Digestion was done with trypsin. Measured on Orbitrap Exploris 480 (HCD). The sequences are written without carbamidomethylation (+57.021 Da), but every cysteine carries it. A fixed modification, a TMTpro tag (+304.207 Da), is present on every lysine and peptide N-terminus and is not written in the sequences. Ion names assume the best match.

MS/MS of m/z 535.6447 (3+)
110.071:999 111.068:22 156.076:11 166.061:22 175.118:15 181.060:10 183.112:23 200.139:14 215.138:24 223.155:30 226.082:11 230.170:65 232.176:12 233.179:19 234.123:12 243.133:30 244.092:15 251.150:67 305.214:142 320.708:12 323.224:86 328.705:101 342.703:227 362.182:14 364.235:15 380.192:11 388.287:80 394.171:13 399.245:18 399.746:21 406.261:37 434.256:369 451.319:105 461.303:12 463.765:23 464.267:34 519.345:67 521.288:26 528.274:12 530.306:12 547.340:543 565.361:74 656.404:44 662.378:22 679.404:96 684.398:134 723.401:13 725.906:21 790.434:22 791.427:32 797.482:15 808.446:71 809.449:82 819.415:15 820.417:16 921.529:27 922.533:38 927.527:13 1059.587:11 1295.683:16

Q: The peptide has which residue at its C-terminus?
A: Lysine, i.e. K.

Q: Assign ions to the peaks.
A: y1 +K (451.32), y2 +N (565.36), y3 +N (679.40), y4 +E (808.45), y5 +L (921.53), b1 +E (434.26), b2 +I (547.34), b3 +H (684.40), b3^2+ (342.70), b4 +L (797.48), b4^2+ (399.25), b5^2+ +E (463.77), y3-17 (662.38), y4-18 (790.43), y4-17 (791.43), y6-17^2+ (521.29), a1 (406.26), a2 (519.35), a3 (656.40), internal LE-28 (215.14), internal IH-28 (223.16), internal EN-18 (226.08), internal LE (243.13), internal EN (244.09), internal IH (251.15), internal HLE-18 (362.18), internal IHL (364.24), internal HLE (380.19), H immonium (110.07), tag ion (305.21)

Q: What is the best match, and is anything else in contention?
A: EIHLENNK (near certain, 99%)

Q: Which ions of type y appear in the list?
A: y1, y2, y3, y4 and y5.